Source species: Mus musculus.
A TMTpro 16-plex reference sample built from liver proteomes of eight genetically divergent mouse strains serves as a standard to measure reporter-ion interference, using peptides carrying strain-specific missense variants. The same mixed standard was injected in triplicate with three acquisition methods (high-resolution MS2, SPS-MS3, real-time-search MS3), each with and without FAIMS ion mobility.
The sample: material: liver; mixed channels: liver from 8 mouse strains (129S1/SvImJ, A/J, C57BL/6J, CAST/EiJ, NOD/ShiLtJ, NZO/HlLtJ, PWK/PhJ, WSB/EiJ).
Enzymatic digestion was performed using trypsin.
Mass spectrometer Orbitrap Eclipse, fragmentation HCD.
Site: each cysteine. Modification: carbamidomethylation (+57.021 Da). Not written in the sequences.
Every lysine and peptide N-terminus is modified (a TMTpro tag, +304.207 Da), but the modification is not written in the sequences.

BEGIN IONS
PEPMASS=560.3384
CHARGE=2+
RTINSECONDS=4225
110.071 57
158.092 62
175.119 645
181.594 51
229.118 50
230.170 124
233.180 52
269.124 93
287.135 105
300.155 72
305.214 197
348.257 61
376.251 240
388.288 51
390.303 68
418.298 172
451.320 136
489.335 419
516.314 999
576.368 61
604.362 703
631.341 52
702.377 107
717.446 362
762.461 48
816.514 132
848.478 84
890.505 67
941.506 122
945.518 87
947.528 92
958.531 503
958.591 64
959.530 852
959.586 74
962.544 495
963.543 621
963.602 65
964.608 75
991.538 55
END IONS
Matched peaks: 175.12 [y(1)]; 516.31 [y(4)]; 631.34 [y(5)]; 702.38 [y(6)]; 418.30 [b(1)]; 489.34 [b(2)]; 604.36 [b(3)]; 717.45 [b(4)]; 816.51 [b(5)]; 158.09 [y(1)-NH3]; 287.14 [y(2)-NH3]; 390.30 [a(1)]; 576.37 [a(3)]; 229.12 [int. DL]; 300.16 [int. ADL]; 305.21 [intact tag]
Assignment: LADLVER
Match confidence: very high, 98%
Alternatives: none
Calculated monoisotopic mass: 1118.6620 Da
Precursor error: +0.2 ppm
Cleavages seen: 6 of 6